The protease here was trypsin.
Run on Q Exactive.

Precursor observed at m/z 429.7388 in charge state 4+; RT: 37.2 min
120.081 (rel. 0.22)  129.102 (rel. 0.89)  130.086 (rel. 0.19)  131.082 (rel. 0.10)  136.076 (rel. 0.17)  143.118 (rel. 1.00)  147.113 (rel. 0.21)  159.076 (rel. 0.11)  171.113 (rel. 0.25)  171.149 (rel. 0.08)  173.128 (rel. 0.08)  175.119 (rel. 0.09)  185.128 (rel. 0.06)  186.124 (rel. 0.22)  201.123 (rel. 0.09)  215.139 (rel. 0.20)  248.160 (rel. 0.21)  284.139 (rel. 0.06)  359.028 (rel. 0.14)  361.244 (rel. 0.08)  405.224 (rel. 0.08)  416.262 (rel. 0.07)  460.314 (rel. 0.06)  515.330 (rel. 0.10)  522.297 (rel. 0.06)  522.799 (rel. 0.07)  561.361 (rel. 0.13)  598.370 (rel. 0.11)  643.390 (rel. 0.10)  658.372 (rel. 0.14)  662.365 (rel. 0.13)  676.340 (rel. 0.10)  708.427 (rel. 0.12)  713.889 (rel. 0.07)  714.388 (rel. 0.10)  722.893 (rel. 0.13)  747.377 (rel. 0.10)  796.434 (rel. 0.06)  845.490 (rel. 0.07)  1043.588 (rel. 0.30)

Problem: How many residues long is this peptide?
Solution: A total of 16 residues.

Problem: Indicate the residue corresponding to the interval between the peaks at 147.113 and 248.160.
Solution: With a residue mass of 101.048, threonine (T) matches the gap of 101.047.

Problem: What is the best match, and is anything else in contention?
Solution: TGIESGKPTHFTVLTK
Probability: 99%

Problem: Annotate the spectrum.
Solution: imm. F (120.081), y1-H2O (129.102), y1-NH3 (130.086), a2 (131.082), y1 (147.113), b2 (159.076), y2 (248.160), y3 (361.244), y4 (460.314), y9²⁺ (522.297), y9²⁺ 13C (522.799), y5 (561.361), y12²⁺ (658.372), y6 (708.427), y13-H2O²⁺ (713.889), y13-H2O²⁺ 13C (714.388), y13²⁺ (722.893), y7 (845.490), y9 (1043.588)

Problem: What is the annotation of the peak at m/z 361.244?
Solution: m/z 361.244: y3, the last 3 residues (LTK), charge 1+.

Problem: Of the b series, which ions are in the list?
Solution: b2.

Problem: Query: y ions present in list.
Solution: y1, y2, y3, y4, y5, y6, y7, y9, y12 and y13.

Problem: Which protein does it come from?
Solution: Filamin-B (FLNB, E6ZGD0), residues 733 to 748; it is shared, with other genes numbering 1.